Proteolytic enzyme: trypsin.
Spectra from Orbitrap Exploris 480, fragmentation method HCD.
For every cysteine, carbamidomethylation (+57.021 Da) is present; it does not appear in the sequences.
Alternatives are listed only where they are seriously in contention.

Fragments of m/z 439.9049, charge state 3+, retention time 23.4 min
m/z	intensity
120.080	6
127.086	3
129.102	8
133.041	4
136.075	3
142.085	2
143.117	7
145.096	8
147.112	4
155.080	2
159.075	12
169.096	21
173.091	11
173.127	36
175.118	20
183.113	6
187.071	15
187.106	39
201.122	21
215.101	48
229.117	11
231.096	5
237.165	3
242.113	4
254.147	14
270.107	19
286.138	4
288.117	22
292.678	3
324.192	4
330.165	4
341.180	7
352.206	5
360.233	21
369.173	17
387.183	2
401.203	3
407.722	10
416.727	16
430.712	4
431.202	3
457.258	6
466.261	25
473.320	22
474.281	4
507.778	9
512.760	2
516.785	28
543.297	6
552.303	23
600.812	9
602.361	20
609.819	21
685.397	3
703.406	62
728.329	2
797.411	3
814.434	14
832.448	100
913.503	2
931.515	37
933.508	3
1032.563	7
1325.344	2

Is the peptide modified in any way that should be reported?
No reportable modification.

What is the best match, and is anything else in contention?
- VDATVETELGKR: confident

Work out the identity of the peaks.
y1	175.118
y3	360.233
y4	473.320
y4++	237.165
y5	602.361
y6	703.406
y6++	352.206
y7	832.448
y7++	416.727
y8	931.515
y8++	466.261
y9	1032.563
y9++	516.785
y10++	552.303
y11++	609.819
b2	215.101
b3	286.138
b4	387.183
y5-H2O++	292.678
y6-H2O	685.397
y7-H2O	814.434
y7-H2O++	407.722
y8-H2O	913.503
y8-H2O++	457.258
y9-H2O++	507.778
y10-H2O++	543.297
y11-H2O++	600.812
b4-H2O	369.173
a2	187.106
int. AT-CO	145.096
int. AT-H2O	155.080
int. DA-CO	159.075
int. AT	173.091
int. TV-CO	173.127
int. TV-H2O	183.113
int. DA	187.071
int. TV	201.122
int. VE	229.117
int. ET	231.096
int. DAT-H2O	270.107
int. DAT	288.117
int. TVE	330.165
int. ATVE	401.203

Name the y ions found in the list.
y1, y3, y4, y5, y6, y7, y8, y9, y10 and y11.

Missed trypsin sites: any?
1 altogether: after K11.

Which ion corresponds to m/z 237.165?
The signal at m/z 237.165 corresponds to y4++, namely the last 4 residues (LGKR), charge 2+.